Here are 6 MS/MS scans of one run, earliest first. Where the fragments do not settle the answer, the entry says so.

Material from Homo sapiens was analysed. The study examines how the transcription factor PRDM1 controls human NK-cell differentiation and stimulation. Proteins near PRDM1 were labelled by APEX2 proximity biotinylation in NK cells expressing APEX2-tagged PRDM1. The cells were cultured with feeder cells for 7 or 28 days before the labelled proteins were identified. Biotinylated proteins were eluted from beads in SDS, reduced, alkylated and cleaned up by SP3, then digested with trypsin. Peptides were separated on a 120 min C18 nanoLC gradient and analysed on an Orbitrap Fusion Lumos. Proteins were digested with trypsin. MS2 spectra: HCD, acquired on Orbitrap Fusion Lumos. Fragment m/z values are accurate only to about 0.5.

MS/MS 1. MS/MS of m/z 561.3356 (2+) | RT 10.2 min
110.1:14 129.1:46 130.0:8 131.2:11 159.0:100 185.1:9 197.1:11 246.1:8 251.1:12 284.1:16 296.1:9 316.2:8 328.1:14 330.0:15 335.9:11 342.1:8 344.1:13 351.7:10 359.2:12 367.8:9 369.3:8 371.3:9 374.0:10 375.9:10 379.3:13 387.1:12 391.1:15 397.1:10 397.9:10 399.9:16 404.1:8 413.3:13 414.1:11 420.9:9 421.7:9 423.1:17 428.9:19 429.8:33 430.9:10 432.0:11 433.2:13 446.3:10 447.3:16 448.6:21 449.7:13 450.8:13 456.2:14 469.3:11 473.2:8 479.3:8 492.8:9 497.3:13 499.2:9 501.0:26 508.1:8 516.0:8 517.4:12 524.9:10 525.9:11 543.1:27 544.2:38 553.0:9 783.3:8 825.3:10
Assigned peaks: none
Shortlist: not identified

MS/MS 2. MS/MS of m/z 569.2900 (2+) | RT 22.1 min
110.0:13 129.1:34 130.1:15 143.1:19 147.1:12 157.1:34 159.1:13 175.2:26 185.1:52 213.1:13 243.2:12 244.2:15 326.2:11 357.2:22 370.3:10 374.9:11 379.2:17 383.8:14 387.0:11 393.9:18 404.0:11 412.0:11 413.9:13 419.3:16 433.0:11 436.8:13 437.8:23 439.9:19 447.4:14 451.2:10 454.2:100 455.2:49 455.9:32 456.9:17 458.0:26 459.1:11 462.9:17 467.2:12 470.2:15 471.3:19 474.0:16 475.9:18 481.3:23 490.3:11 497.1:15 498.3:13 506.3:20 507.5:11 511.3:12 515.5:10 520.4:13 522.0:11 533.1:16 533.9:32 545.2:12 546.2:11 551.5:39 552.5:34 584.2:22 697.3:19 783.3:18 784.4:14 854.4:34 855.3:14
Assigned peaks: 147.1 is y1 | 470.2 is y3 | 584.2 is y4 | 783.3 is y6 | 854.4 is y7 | 185.1 is b2 | 129.1 is y1-H2O | 157.1 is a2 | 855.3 is y7 isotope
Shortlist:
#1 IAVAAQNC[Carbamidomethyl]YK (prob. 90%)
Theoretical neutral mass: 1136.5648 Da
Bonds covered: 6 of 9
Organism: Homo sapiens

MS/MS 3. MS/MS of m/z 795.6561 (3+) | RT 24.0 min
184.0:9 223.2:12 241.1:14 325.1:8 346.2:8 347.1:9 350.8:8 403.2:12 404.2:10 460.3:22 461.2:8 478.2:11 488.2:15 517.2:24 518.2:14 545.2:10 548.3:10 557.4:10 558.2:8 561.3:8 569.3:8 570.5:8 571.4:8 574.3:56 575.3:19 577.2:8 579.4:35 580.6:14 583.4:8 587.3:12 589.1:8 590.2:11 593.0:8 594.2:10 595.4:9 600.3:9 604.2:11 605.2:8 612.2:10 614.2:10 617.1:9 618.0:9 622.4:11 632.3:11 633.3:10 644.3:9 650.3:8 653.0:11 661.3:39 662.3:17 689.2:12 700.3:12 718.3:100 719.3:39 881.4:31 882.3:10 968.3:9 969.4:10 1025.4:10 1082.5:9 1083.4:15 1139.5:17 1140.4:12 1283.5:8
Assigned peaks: none
Shortlist: not identified

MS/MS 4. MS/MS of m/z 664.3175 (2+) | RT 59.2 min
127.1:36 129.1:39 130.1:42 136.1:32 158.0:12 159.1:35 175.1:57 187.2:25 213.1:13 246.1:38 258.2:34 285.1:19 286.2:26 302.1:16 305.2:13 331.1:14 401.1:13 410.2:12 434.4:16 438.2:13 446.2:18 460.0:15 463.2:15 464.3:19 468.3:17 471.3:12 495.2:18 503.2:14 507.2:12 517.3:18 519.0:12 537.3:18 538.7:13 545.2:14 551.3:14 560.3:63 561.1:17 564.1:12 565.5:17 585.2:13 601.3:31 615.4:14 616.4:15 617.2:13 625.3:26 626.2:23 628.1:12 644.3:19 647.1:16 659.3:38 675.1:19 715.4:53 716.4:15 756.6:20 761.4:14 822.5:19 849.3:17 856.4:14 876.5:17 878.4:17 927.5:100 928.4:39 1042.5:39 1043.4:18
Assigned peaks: 175.1 is y1 | 601.3 is y5 | 715.4 is y6 | 927.5 is y8 | 464.3 is y8²⁺ | 1042.5 is y9 | 286.2 is b2 | 401.1 is b3 | 258.2 is a2 | 159.1 is Imm-W | 716.4 is y6 isotope | 928.4 is y8 isotope | 1043.4 is y9 isotope
Shortlist:
#1 VWDPDNPLTDR (prob. 75%)
#2 none of these (prob. 25%)

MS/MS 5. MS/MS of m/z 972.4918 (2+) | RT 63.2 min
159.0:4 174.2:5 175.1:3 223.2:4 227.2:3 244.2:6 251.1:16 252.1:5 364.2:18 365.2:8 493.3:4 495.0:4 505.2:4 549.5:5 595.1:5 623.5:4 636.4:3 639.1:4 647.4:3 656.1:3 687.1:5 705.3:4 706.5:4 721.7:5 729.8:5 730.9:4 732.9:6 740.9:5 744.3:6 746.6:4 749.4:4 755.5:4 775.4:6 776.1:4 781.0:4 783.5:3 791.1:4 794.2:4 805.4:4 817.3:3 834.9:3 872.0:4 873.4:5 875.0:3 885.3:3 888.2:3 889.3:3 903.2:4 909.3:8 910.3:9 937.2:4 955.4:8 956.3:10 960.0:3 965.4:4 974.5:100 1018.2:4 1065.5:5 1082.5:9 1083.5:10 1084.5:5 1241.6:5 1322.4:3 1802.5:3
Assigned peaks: none
Shortlist: unidentified

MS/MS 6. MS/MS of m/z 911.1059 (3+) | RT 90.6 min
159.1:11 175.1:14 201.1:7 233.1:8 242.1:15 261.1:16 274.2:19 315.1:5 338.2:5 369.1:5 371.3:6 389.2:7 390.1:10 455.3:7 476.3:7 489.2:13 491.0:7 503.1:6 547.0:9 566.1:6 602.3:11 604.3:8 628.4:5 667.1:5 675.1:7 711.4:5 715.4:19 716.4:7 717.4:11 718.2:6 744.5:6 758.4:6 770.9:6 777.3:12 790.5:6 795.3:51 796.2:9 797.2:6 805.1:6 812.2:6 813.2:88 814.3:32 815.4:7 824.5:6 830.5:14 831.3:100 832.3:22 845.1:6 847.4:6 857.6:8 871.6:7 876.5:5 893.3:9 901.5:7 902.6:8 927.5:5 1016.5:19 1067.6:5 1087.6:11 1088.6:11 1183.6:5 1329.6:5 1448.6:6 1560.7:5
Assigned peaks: 175.1 is y1 | 274.2 is y2 | 389.2 is y3 | 476.3 is y4 | 604.3 is y5 | 717.4 is y6 | 830.5 is y7 | 901.5 is y8 | 1016.5 is y9 | 1087.6 is y10 | 1329.6 is y12 | 242.1 is b2 | 371.3 is y3-H2O | 602.3 is a6 | 715.4 is a7 | 718.2 is y6 isotope
Shortlist:
#1 LQMEAGLC[Carbamidomethyl]EEQLNQADALLQSDVR (prob. 99%)
Theoretical neutral mass: 2730.2953 Da
Bonds covered: 12 of 23
Organism: Homo sapiens